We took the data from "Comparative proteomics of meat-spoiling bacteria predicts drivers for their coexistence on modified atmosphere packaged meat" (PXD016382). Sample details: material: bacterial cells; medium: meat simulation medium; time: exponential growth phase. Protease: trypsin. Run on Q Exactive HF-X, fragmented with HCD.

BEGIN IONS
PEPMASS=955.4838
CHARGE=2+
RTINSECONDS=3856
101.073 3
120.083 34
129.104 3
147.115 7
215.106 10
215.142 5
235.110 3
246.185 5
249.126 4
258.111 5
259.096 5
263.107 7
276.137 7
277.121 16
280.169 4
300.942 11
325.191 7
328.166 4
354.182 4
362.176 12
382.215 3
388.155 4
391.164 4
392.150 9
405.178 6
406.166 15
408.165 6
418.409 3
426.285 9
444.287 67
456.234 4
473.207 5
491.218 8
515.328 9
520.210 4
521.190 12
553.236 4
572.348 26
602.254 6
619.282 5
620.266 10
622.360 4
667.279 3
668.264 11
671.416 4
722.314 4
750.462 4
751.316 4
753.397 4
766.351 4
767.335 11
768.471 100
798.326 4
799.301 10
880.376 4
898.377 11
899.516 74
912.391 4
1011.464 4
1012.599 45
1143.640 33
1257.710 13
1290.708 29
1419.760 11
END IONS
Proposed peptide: VDFQ[Deamidated]EFMIMPVGAPTVK (0.99)
Molecular formula: C88H136N18O25S2
Calculated mass: 1908.9365 Da
Mass error: +8.6 ppm
Precursor neutral mass: 1908.953 Da
Peak annotations: 768.471 is y8, 899.516 is y9, 444.287 is y4, 1012.599 is y10, 120.083 is immonium F, 1143.640 is y11, 1290.708 is y12, 572.348 is y6, 277.121 is FQ[Deamidated] internal, 406.166 is FQ[Deamidated]E internal, 362.176 is b3, 1419.760 is y13, 767.335 is b6, 898.377 is b7, 620.266 is b5, 215.106 is b2, 515.328 is y5, 392.150 is DFQ[Deamidated] internal, 491.218 is b4, 325.191 is PVGA internal, 263.107 is DF internal, 147.115 is y1, 602.254 is b5-H2O, 408.165 is EFM internal, 259.096 is Q[Deamidated]E internal, 473.207 is b4-H2O, 246.185 is y2, 388.155 is FQ[Deamidated]E-H2O internal, 671.416 is y7, 750.462 is y8-H2O, 1011.464 is b8, 249.126 is FQ[Deamidated]-CO internal, 553.236 is FQ[Deamidated]EF internal, 129.104 is y1-H2O, 235.110 is DF-CO internal